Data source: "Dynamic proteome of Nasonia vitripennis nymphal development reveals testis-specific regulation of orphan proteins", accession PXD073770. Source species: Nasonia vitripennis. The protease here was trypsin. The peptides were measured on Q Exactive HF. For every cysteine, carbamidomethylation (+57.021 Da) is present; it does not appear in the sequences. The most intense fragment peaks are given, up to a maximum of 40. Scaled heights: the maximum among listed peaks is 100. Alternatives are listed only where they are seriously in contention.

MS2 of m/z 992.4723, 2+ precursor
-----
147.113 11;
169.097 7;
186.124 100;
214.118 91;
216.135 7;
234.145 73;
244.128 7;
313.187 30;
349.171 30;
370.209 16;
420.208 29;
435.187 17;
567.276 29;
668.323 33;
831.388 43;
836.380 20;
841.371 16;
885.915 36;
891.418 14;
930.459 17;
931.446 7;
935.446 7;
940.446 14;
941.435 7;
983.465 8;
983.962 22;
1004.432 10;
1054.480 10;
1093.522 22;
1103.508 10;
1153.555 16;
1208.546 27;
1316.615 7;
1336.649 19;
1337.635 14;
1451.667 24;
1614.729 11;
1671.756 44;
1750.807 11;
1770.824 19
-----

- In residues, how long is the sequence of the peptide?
  Length: 17 residues.

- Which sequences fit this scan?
  NVVGYDKDYVYTFADSK
Confidence: 0.99

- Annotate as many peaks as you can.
  y1 147.113, a2 186.124, b2 214.118, y2-18 216.135, y2 234.145, int(DK) 244.128, b3 313.187, y3 349.171, b4 370.209, y4 420.208, int(VGYD) 435.187, y5 567.276, y6 668.323, y7 831.388, y14^2 836.380, y15^2 885.915, b8 891.418, y8 930.459, y16^2 935.446, precursor-18^2 983.465, precursor-17^2 983.962, b9 1054.480, y9 1093.522, b10 1153.555, y10 1208.546, b11 1316.615, y11 1336.649, y12 1451.667, y13 1614.729, y14 1671.756, b15 1750.807, y15 1770.824

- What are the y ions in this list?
  y1, y2, y3, y4, y5, y6, y7, y8, y9, y10, y11, y12, y13, y14, y15 and y16.

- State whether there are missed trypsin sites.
  Cleavage was missed after K7, for a total of 1.